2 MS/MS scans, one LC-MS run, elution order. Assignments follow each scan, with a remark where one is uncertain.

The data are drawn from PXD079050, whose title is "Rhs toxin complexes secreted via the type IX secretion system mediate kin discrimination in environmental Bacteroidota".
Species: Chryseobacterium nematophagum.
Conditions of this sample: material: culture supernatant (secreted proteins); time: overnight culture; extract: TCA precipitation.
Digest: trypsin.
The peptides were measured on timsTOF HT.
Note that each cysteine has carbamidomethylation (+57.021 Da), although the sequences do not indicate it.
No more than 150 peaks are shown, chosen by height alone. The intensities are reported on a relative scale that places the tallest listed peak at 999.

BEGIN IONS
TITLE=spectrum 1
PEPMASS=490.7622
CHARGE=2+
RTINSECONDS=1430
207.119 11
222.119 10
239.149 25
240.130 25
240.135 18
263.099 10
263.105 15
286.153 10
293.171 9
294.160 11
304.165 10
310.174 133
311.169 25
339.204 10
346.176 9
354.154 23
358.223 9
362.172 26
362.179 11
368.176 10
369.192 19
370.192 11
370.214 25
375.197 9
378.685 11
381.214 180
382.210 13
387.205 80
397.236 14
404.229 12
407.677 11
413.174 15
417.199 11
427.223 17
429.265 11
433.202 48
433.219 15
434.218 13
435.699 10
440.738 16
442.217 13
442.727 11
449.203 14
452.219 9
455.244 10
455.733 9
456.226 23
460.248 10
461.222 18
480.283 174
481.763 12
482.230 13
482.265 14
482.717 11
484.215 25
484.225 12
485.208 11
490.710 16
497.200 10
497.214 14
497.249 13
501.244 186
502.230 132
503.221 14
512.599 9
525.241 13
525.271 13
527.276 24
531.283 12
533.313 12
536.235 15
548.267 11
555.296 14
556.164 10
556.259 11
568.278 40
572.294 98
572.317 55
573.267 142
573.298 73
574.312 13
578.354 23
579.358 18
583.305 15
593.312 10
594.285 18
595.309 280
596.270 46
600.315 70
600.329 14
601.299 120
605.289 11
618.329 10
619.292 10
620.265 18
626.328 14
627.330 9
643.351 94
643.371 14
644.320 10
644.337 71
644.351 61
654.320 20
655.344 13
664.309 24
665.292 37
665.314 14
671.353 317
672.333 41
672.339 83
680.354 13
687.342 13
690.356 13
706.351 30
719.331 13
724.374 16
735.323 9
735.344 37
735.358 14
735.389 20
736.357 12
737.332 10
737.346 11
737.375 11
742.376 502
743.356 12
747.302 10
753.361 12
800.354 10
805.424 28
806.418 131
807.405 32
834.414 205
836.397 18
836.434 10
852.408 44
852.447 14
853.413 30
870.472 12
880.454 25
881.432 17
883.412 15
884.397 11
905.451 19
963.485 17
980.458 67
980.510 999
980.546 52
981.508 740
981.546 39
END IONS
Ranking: not identified

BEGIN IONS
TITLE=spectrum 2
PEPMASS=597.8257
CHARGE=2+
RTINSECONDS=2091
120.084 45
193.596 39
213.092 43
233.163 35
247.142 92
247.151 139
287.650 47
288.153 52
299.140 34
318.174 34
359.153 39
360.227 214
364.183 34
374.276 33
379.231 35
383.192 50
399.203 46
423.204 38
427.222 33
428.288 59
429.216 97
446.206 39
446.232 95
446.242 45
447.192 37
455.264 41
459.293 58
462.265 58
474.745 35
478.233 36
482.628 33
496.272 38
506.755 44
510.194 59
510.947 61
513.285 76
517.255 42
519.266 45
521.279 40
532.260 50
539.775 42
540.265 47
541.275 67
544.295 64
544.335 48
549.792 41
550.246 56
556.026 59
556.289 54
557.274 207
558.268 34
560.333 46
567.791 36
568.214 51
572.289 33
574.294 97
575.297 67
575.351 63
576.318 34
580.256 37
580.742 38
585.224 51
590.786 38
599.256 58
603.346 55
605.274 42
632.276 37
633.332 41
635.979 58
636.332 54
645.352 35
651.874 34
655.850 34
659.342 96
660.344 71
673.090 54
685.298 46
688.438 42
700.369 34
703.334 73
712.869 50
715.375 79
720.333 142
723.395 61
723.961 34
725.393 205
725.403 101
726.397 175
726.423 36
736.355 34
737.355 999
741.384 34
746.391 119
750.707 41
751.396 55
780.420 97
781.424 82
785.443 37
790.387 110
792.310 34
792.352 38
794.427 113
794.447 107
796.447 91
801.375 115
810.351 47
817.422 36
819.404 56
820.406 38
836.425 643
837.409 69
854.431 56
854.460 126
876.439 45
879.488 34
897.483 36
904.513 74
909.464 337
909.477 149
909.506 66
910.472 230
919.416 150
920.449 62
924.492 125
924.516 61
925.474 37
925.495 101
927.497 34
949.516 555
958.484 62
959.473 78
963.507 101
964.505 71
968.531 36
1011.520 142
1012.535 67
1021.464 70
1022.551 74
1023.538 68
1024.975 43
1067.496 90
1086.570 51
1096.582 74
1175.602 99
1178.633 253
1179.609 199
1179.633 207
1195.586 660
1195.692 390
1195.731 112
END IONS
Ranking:
1. TAIDAYNVSIK | fair, 70%
2. anything else | speculative, 30%
Interpreted peaks: 560.333: y5 | 723.395: y6 | 794.447: y7 | 909.464: y8 | 1022.551: y9 | 428.288: y4-H2O | 446.232: y8-H2O(2+) | 383.192: b4-H2O | 910.472: y8 M+1
Likely also present: VFLVYQQNGK (2+), giving 247.142: b2 | 318.174: y3 | 360.227: b3 | 459.293: b4 | 574.294: y5 | 737.355: y6 | 836.425: y7 | 1096.582: y9